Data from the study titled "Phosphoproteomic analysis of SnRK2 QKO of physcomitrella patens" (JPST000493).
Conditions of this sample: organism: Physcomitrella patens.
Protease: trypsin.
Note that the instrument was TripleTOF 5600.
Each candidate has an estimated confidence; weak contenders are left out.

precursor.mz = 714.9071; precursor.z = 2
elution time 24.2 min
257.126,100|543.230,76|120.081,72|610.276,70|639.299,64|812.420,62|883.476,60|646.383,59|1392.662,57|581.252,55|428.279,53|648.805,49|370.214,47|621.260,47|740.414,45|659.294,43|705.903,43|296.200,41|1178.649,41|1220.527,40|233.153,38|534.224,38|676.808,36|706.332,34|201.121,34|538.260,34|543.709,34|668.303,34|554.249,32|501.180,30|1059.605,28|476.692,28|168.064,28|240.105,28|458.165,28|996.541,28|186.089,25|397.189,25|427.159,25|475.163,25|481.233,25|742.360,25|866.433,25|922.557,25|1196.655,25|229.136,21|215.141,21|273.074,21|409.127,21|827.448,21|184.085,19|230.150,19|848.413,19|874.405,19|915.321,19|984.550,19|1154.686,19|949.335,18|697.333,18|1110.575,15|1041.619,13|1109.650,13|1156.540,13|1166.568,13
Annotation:
ion	m/z
b3	257.126
b10	812.420
b11	883.476
b4	370.214
prec-H2O(2+)	705.903
b14-H2O	1178.649
y2	233.153
b7-NH3	538.260
y12	1059.605
b12	996.541
b2	186.089
b11-NH3	866.433
b14	1196.655
y2-H2O	215.141
y13-H2O	1154.686
y12-H2O	1041.619
b13	1109.650
Proposed sequence: NAAIGGAVTGAILSLT (confidence 0.99)
Formula: C62H109N17O21
Calculated monoisotopic mass: 1427.7984 Da
Mass error: +0.9 ppm
Bond coverage: 8 of 15
Precursor neutral mass: 1427.800 Da